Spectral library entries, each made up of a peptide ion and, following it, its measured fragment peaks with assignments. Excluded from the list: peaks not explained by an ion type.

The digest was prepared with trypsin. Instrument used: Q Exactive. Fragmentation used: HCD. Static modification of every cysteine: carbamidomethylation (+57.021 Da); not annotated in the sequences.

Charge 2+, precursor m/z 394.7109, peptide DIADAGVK
560.304|49(y6) 542.294|1(y6-H2O)
489.267|7(y5) 374.240|24(y4)
343.162|2(DAGV internal) 315.130|12(ADAG internal)
303.202|6(y3) 258.109|1(ADA internal)
246.182|4(y2) 244.093|4(DAG internal)
229.118|7(b2) 228.134|2(AGV internal)
201.123|100(a2) 187.072|2(AD internal)
147.113|10(y1) 130.087|4(y1-NH3)
129.103|6(y1-H2O)
P(correct): 99%

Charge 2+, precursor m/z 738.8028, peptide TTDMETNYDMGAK
1274.503|73(y11) 1257.473|6(y11-NH3)
1256.485|7(y11-H2O) 1159.475|41(y10)
1028.436|65(y9) 1011.415|9(y9-NH3)
1010.428|18(y9-H2O) 899.393|100(y8)
798.346|42(y7) 781.319|7(y7-NH3)
684.299|31(y6) 521.240|39(y5)
494.187|10(TNYD internal) 477.166|10(TDME internal)
406.212|65(y4) 376.118|10(DME internal)
318.129|83(b3) 300.119|56(b3-H2O)
275.171|36(y3) 261.091|9(ME internal)
247.075|14(DM internal) 219.080|27(DM-CO internal)
218.150|9(y2) 217.082|12(TD internal)
203.103|42(b2) 201.124|36(y2-NH3)
185.092|42(b2-H2O) 175.108|67(a2)
147.113|22(y1) 130.086|89(y1-NH3)
129.102|24(y1-H2O) 104.053|15(imm(M))
102.056|7(imm(E))
P(correct): 99%